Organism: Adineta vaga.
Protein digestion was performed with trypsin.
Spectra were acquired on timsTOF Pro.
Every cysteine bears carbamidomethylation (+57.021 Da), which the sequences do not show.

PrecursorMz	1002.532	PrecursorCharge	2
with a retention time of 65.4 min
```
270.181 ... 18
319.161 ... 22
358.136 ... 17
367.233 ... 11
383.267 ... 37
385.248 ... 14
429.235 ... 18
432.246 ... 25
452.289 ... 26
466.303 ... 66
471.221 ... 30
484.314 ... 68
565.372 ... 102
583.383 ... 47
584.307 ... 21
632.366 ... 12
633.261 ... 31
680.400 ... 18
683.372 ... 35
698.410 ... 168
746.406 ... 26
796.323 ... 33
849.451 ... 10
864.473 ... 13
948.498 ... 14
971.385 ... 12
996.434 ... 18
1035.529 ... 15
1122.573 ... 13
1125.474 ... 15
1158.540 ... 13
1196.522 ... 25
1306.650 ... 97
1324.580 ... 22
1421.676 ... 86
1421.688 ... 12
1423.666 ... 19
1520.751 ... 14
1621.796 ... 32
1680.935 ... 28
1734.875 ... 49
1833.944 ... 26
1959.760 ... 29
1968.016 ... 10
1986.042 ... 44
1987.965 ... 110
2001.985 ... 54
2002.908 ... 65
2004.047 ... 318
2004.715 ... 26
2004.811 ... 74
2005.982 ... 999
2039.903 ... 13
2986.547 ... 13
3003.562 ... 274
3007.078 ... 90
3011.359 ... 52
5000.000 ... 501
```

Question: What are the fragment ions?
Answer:
* 319.161 = y3
* 432.246 = y4
* 632.366 = y6
* 746.406 = y8
* 948.498 = y10
* 1035.529 = y11
* 1122.573 = y12
* 1306.650 = y14
* 1421.676 = y15
* 1520.751 = y16
* 1621.796 = y17
* 1734.875 = y18
* 1833.944 = y19
* 270.181 = b3
* 383.267 = b4
* 484.314 = b5
* 583.383 = b6
* 698.410 = b7
* 466.303 = b5-H2O
* 565.372 = b6-H2O
* 680.400 = b7-H2O
* 2004.047 = prec
* 385.248 = int AVLT
* 429.235 = int LTVD

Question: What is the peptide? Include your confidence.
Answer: VAVLTVDPSSSTTGGSILGDK [almost certain]

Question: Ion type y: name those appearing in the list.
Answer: y3, y4, y6, y8, y10, y11, y12, y14, y15, y16, y17, y18 and y19.

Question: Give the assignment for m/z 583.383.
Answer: m/z 583.383 = b6; the first 6 residues (VAVLTV), charge 1+.